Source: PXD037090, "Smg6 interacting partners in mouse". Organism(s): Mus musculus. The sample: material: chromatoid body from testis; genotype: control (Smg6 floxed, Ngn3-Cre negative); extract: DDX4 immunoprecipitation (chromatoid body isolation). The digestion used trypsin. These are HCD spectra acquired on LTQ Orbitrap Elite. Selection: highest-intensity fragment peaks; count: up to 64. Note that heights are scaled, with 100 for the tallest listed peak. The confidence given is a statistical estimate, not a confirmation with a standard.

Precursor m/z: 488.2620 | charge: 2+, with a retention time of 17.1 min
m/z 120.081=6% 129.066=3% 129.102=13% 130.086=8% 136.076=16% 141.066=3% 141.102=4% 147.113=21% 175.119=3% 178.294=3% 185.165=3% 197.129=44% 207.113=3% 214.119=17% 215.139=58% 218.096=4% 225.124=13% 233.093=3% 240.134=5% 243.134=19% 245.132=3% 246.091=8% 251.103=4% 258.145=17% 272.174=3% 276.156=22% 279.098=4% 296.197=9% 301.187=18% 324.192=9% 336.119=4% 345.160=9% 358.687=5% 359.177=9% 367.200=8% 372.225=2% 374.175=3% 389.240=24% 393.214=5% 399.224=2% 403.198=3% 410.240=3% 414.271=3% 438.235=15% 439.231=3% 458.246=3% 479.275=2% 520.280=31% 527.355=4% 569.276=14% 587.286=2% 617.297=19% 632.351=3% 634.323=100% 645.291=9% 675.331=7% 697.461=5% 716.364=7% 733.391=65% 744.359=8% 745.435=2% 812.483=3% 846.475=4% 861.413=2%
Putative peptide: ELVNMLEK - very strong
PTMs: none | Calculated monoisotopic mass: 974.5107 Da | Error: -1.3 ppm | Matched intensity: 72% | Backbone bonds with an ion: 7 of 7 | Measured neutral mass: 974.509 Da | Order not fixed by the main ion series: none
Peak annotations: y1 (147.113); y2 (276.156); y3 (389.240); y4 (520.280); y5 (634.323); y6 (733.391); y6++ (367.200); y7 (846.475); b2 (243.134); b5 (587.286); y1-H2O (129.102); y1-NH3 (130.086); y2-H2O (258.145); y5-NH3 (617.297); y6-NH3 (716.364); y6-NH3++ (358.687); b2-H2O (225.124); b3-H2O (324.192); b4-H2O (438.235); b5-H2O (569.276); a2 (215.139); int VN (214.119); int NM-CO (218.096); int ML (245.132); int NM (246.091); int VNM (345.160); int NML (359.177); int MLE (374.175); int LVNM (458.246)
Another precursor seems to contribute: YDGIILPGK [z=2] - b2 (279.098); y3 (301.187); b3 (336.119); y4 (414.271); y5 (527.355); y7 (697.461); y8 (812.483)